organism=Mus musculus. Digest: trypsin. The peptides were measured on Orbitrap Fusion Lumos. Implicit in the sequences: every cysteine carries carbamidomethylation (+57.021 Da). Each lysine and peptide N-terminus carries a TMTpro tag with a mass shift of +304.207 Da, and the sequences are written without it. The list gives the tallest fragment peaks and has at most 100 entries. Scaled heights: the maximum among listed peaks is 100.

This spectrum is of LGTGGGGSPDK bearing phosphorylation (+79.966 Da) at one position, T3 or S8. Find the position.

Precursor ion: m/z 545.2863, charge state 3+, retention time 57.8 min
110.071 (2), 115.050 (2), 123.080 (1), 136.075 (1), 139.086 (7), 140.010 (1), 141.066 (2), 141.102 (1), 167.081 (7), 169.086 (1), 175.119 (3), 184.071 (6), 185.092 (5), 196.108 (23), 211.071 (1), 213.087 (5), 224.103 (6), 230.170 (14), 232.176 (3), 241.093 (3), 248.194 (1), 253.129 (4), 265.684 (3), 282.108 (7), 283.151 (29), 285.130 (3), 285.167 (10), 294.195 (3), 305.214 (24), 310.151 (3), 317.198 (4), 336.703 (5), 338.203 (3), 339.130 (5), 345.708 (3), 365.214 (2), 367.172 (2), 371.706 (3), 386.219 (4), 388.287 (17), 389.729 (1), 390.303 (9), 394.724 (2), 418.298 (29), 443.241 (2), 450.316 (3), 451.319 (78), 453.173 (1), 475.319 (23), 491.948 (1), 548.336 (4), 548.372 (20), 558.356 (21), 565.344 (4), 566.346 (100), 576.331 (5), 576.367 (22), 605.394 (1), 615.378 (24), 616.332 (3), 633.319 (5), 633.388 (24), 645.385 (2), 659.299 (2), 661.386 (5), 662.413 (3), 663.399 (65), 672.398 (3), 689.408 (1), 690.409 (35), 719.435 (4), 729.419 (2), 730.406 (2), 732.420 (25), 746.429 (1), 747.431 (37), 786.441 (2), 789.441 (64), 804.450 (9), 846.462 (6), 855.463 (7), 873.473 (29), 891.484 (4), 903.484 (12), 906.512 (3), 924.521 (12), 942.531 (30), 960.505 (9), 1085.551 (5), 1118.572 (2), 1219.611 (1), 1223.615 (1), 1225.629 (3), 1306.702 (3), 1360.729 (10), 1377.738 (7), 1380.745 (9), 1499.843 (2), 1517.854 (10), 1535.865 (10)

Site = S8; peptide = LGTGGGGS(ph)PDK. Placement on S8 fits b4+ at 633.388, b5+ at 690.409 and b6+ at 747.431; placement on T3 does not.

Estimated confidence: firm, 99%
Annotation: 566.346 (y2+); 451.319 (y1+); 663.399 (y3+); 789.441 (y5-H3PO4+); 747.431 (b6+); 690.409 (b5+); 418.298 (b1+); 873.473 (b8-H3PO4+); 732.420 (y4-H3PO4+); 633.388 (b4+); 615.378 (b4-H2O+); 305.214 (cleaved tag); 475.319 (b2+); 576.367 (b3+); 558.356 (b3-H2O+); 548.372 (a3+); 903.484 (y7-H3PO4+); 804.450 (b7+); 960.505 (y8-H3PO4+); 390.303 (a1+); 846.462 (y6-H3PO4+); 213.087 (int PD); 185.092 (int PD-CO); 1085.551 (b10-H3PO4+); 719.435 (a6+); 548.336 (y2-H2O+); 662.413 (a5+); 672.398 (b5-H2O+); 1118.572 (y10-H3PO4+); 729.419 (b6-H2O+); 786.441 (b7-H2O+); 645.385 (y3-H2O+); 115.050 (int GG); 605.394 (a4+)